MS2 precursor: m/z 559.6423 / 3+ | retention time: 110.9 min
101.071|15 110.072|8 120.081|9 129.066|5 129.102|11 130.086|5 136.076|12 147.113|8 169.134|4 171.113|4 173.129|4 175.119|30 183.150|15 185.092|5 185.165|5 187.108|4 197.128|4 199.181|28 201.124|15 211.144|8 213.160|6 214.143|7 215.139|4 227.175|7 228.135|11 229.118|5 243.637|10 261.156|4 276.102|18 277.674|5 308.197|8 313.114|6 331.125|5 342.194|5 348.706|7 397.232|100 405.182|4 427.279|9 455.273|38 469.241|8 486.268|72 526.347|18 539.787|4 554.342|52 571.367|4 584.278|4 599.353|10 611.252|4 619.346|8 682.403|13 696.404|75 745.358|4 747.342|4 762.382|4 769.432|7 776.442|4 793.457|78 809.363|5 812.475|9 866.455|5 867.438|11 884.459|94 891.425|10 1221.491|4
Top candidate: RQGIVQSDPPIPVDR (secure, 99%)
Elemental formula: C72H121N23O23 | Calculated mass: 1675.9006 Da | Intensity explained: 77% | Backbone bonds with an ion: 9 of 14 | Protein match: ADP-ribosylation factor-binding protein GGA3 (GGA3, Q9NZ52) | Residues whose order the peaks leave open: R1-I4, P12-D14
Explained peaks: y1 = 175.119, y4 = 486.268, y4 2+ = 243.637, y5 = 599.353, y6 = 696.404, y6 2+ = 348.706, y7 = 793.457, y7 2+ = 397.232, b4 = 455.273, b5 = 554.342, b5 2+ = 277.674, b6 = 682.403, b7 = 769.432, b8 = 884.459, b10 2+ = 539.787, y4-NH3 = 469.241, b8-H2O = 866.455, b8-NH3 = 867.438, a4 = 427.279, a5 = 526.347, PV-CO internal = 169.134, GI internal = 171.113, PI-CO internal = 183.150, IV-CO internal = 185.165, PV internal = 197.128, PI internal = 211.144, IV internal = 213.160, VQ internal = 228.135, PPI internal = 308.197, QSD-H2O internal = 313.114, QSD internal = 331.125, PPIPVD internal = 619.346, Q immonium = 101.071

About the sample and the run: organism=Homo sapiens. The peptides come from proteins digested with trypsin. Fragmented using HCD.